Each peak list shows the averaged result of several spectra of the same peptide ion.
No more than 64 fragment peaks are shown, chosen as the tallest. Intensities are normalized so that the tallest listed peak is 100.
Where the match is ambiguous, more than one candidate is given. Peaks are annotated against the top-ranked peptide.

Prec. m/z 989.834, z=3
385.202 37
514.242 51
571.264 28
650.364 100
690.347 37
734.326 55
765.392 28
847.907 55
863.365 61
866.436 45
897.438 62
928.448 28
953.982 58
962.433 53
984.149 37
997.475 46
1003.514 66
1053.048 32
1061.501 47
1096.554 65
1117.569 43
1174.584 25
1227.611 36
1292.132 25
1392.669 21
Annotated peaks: b4 385.202; b5 514.242; b6 571.264; y6 650.364; y13^2 690.347; b7 734.326; y7 765.392; y16^2 847.907; b8 863.365; y8 866.436; y17^2 897.438; y26^3 928.448; y18^2 953.982; b9 962.433; precursor-17^3 984.149; y9 997.475; y19^2 1003.514; y20^2 1053.048; b10 1061.501; y21^2 1117.569; b11 1174.584; y23^2 1227.611; y24^2 1292.132
Proposed peptide: ALAEEGYEVVLVNSNPATIMTDPGLAHR, very strong
Formula: C129H207N35O43S
Calculated mass: 2966.4808 Da
Stretches of unproven order: A1-L2, A3-E4, N13-N15, P16-I19, P23-R28

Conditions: The sample was prepared from Zea mays. For these spectra the fragmentation method was CID.